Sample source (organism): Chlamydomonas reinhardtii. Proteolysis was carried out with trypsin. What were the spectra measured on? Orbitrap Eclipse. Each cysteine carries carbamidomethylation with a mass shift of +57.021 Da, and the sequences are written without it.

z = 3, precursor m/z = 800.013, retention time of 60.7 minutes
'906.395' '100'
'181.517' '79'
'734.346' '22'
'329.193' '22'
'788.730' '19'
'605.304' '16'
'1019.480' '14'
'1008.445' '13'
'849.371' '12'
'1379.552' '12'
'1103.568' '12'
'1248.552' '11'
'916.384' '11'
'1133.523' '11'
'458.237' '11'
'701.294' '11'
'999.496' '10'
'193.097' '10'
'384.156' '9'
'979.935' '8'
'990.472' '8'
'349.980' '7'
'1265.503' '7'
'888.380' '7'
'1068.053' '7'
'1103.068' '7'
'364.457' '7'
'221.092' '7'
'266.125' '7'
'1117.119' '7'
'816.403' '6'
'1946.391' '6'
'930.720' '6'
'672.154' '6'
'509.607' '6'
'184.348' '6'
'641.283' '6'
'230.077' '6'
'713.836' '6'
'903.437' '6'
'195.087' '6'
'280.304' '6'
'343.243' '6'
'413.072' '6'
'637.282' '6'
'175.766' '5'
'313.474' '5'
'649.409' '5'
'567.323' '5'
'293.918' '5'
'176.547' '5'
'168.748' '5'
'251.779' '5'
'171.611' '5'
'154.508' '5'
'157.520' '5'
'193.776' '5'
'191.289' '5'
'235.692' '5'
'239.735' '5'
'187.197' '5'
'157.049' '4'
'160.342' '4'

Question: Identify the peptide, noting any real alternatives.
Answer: GYYGPYSGAYADNLGDEFEGPR
How sure: high, 99%

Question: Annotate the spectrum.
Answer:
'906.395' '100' y8
'181.517' '79' ?
'734.346' '22' y6
'329.193' '22' y3
'788.730' '19' ?
'605.304' '16' y5
'1019.480' '14' y9
'1008.445' '13' ?
'849.371' '12' y7
'1379.552' '12' b13
'1103.568' '12' ?
'1248.552' '11' y11
'916.384' '11' b9
'1133.523' '11' y10
'458.237' '11' y4
'701.294' '11' b6
'999.496' '10' ?
'193.097' '10' a2
'384.156' '9' b3
'979.935' '8' ?
'990.472' '8' ?
'349.980' '7' ?
'1265.503' '7' b12
'888.380' '7' y8-H2O
'1068.053' '7' ?
'1103.068' '7' ?
'364.457' '7' ?
'221.092' '7' b2
'266.125' '7' ?
'1117.119' '7' ?
'816.403' '6' ?
'1946.391' '6' ?
'930.720' '6' ?
'672.154' '6' ?
'509.607' '6' ?
'184.348' '6' ?
'641.283' '6' ?
'230.077' '6' int. DN
'713.836' '6' ?
'903.437' '6' ?
'195.087' '6' ?
'280.304' '6' ?
'343.243' '6' ?
'413.072' '6' ?
'637.282' '6' ?
'175.766' '5' ?
'313.474' '5' ?
'649.409' '5' ?
'567.323' '5' ?
'293.918' '5' ?
'176.547' '5' ?
'168.748' '5' ?
'251.779' '5' ?
'171.611' '5' ?
'154.508' '5' ?
'157.520' '5' ?
'193.776' '5' ?
'191.289' '5' ?
'235.692' '5' ?
'239.735' '5' ?
'187.197' '5' ?
'157.049' '4' ?
'160.342' '4' ?